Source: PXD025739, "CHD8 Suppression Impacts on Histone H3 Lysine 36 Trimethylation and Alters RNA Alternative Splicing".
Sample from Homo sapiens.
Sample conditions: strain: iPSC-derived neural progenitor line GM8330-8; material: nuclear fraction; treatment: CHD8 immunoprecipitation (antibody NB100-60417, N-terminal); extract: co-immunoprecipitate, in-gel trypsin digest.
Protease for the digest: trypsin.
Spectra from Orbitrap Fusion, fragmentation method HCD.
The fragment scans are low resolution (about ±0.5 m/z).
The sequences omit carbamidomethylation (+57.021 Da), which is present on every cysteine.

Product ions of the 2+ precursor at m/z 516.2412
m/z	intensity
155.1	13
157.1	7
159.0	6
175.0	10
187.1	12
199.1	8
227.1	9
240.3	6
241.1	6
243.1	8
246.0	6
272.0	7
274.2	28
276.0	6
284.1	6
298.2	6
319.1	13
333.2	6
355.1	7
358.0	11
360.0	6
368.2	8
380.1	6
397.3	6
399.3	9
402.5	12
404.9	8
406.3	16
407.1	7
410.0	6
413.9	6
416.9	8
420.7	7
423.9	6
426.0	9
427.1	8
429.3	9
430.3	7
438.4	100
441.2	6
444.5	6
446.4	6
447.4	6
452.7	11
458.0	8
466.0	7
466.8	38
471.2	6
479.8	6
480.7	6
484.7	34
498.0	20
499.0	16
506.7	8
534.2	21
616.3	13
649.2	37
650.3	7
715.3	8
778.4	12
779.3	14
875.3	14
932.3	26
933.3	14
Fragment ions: 175.0 y1 | 319.1 y3 | 406.3 y4 | 534.2 y5 | 649.2 y6 | 778.4 y7 | 875.3 y8 | 438.4 y8(2+) | 932.3 y9 | 466.8 y9(2+) | 355.1 a4 | 650.3 y6 M+1 | 933.3 y9 M+1
Peptide matches:
- VGPEDQSSGR	99%
Elemental formula: C40H66N14O18; Calculated mass: 1030.4680 Da; Matched intensity: 41%; Bonds covered: 8 of 9; Protein: Armadillo repeat-containing X-linked protein 4 (ARMCX4, Q5H9R4); Residues: 1415-1424; Taxon: Homo sapiens; Measured neutral mass: 1030.468 Da